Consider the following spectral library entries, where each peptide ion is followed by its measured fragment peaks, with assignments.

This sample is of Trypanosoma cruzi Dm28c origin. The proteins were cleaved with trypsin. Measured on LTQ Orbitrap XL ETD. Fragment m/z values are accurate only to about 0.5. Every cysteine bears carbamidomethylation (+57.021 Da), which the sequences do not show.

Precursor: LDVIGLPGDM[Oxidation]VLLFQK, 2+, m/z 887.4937
<pre>
297.2(4.3)
326.4(5.2)
371.1(4.6)
385.3(5.2)
386.7(5.9)
389.1(6.8)
422.3(7.8) <y3>
449.2(4.2)
452.4(5.1)
466.4(14.1)
470.0(5.0)
474.2(5.4)
480.4(9.9) <b5-H2O>
481.2(4.7)
494.2(7.1)
498.3(19.8) <b5>
499.3(4.6) <b5 13C>
512.3(8.2)
535.3(6.7) <y4>
540.2(4.6)
547.1(6.1)
553.4(8.9)
566.3(5.9)
567.4(5.2)
571.4(11.1)
582.3(8.6) <y10^2>
583.1(4.3)
611.4(22.1) <b6>
612.4(7.0) <b6 13C>
615.0(7.4)
631.2(5.0)
656.3(4.6)
669.3(8.4)
674.5(5.4)
694.6(5.4)
708.5(4.8) <b7>
709.3(4.9)
713.5(4.3)
716.3(8.8)
719.3(4.8)
724.4(14.2)
731.3(5.6)
734.2(8.8)
735.5(4.3)
750.0(4.5)
759.4(5.5)
763.7(5.4)
773.5(5.4)
775.3(4.3)
776.3(4.2)
805.9(10.5)
813.6(6.0)
814.6(7.8)
819.5(5.7)
820.4(4.8)
821.6(4.8)
823.8(4.7)
825.3(6.9)
838.7(8.8)
839.5(4.2)
841.3(5.2)
842.7(11.5)
847.0(5.5)
853.3(8.8)
855.7(4.1)
860.5(8.7)
911.6(4.5)
912.4(7.6)
920.5(4.9)
948.1(5.8)
952.9(34.4)
953.9(9.7)
957.9(4.3)
972.4(5.0)
999.1(6.6)
1002.9(6.3)
1018.4(5.0)
1033.5(5.8)
1059.3(10.0)
1060.7(6.6)
1067.6(6.2)
1108.3(8.0)
1109.7(12.1)
1117.1(26.0)
1126.4(6.4)
1152.5(4.4)
1163.6(100.0) <y10>
1164.6(64.1) <y10 13C>
1165.6(21.0)
1173.3(17.5)
1175.2(6.9)
1222.7(4.6)
1226.0(4.9)
1228.9(6.3)
1237.8(7.1)
1333.7(15.0) <y12>
1334.7(14.0)
1352.9(4.4) <b13>
1508.9(5.0)
1524.4(4.6)
</pre>
Assignment confidence: very likely
Lower-ranked matches: LDVIGLP[Oxidation]GDMVLLFQK: long shot

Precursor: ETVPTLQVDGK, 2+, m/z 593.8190
<pre>
195.1(3.8)
204.2(1.6)
213.1(8.0) <b2-H2O>
231.2(1.6)
266.3(4.0)
294.1(5.1)
309.2(1.5)
312.2(14.7) <b3-H2O>
313.1(1.6)
319.2(3.3) <y3>
330.2(5.1) <b3>
336.1(1.5)
356.3(1.7)
383.2(1.4)
397.2(1.9)
398.3(1.7)
404.5(1.5)
418.3(6.9) <y4>
419.4(2.7) <y4 13C>
420.4(11.6) <y8-H2O^2>
421.2(2.0)
422.4(2.3)
426.2(1.5)
429.4(100.0) <y8^2>
430.2(3.0)
436.2(2.0)
438.1(1.6)
439.3(3.2)
440.3(12.9)
441.3(3.0)
442.3(1.7)
443.3(1.6)
457.3(3.3)
458.4(1.6)
459.3(2.8)
460.3(2.4)
469.6(1.9)
471.4(2.0)
473.3(3.1)
474.4(1.5)
476.2(2.0)
478.8(15.8) <y9^2>
479.5(4.3)
490.2(1.5)
492.4(5.8)
493.3(2.8)
494.5(2.4)
496.6(3.2)
500.5(2.6)
502.5(1.8)
503.1(1.9)
506.3(1.8)
507.2(2.6)
510.3(6.3) <b5-H2O>
511.4(1.7) <b5-H2O 13C>
513.4(3.8)
514.4(5.0)
516.4(2.1)
517.5(3.4)
518.4(2.1)
526.4(1.7)
528.3(2.4)
529.4(1.6)
530.4(1.8)
536.3(2.4)
545.9(2.0)
546.5(15.4) <y5>
547.5(5.1) <y5 13C>
548.5(2.3)
549.3(3.4)
555.8(1.7)
557.1(2.7)
558.2(3.4)
559.4(2.6)
560.3(2.3)
564.1(2.6)
565.3(3.1)
566.4(3.3)
567.2(2.6)
569.9(1.4)
605.5(5.4)
606.4(2.3)
627.4(2.0)
641.5(1.7)
654.5(5.1)
655.5(3.7)
659.5(7.5) <y6>
660.5(1.8) <y6 13C>
672.5(1.6)
673.5(1.6)
729.6(1.4)
751.6(1.5)
760.6(3.9) <y7>
777.4(1.9)
783.8(4.2)
839.5(3.2)
850.6(3.8)
857.6(80.6) <y8>
858.6(21.6) <y8 13C>
956.6(3.4) <y9>
</pre>
Assignment confidence: near certain